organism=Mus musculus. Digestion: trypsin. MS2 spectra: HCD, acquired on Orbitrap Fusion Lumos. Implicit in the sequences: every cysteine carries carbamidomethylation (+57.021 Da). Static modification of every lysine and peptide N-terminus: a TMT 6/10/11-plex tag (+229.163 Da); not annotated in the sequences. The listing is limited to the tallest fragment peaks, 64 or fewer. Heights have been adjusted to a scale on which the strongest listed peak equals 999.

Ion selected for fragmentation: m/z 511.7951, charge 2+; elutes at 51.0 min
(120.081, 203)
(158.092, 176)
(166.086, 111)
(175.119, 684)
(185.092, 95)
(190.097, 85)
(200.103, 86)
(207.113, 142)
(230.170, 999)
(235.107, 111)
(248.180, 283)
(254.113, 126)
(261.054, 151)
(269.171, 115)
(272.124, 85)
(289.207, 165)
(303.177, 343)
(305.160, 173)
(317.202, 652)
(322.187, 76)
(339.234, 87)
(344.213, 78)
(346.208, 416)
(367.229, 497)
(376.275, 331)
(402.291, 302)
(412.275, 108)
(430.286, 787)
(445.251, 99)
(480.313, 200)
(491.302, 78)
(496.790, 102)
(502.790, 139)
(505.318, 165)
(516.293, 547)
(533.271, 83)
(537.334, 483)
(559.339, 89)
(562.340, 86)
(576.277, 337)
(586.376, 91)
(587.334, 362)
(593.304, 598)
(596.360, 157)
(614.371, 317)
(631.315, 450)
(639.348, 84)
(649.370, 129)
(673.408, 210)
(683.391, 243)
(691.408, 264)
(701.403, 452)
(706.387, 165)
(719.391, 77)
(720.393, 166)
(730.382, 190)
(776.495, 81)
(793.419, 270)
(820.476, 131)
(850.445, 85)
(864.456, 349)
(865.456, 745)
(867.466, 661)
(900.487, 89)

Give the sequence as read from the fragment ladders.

With a charge of 2+, the precursor at m/z 511.7951 amounts to 1021.576 Da as a neutral molecule.

y ladder from the C-terminus, baseline water + proton = 19.018:
y1 175.119: +156.101 = R
y2 322.187: +147.068 = F
y? 593.304: +271.117 = a gap that could be D + R
y? 706.387: +113.083 = L/I
Final y -> MH+: 316.20 = S with the terminal +229.16

b ions: N-terminus first, starting mass one proton (1.007):
b1 317.202: +316.195 = S with the terminal +229.16
b2 430.286: +113.084 = L/I
b4 614.371: +184.085 = a gap that could be P + S
b5 701.403: +87.032 = S
Remainder from the last b ion to MH+ minus water: 303.17 = a gap that could be F + R

So far the sequence reads SL[184.085 Da]SFR, with masses in place of the unread parts. L is written for L/I.

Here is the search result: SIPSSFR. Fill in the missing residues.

- PS: calculated 184.085, observed 184.085
Whole peptide: calculated 1021.576 Da, measured 1021.576.

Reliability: high
What each peak is: 175.119 is y1 | 322.187 is y2 | 593.304 is y5 | 706.387 is y6 | 317.202 is b1 | 430.286 is b2 | 614.371 is b4 | 701.403 is b5 | 158.092 is y1-NH3 | 305.160 is y2-NH3 | 576.277 is y5-NH3 | 412.275 is b2-H2O | 596.360 is b4-H2O | 683.391 is b5-H2O | 289.207 is a1 | 402.291 is a2 | 586.376 is a4 | 673.408 is a5 | 502.790 is prec-H2O²⁺ | 254.113 is int PSS-H2O | 272.124 is int PSS | 120.081 is imm F | 230.170 is whole tag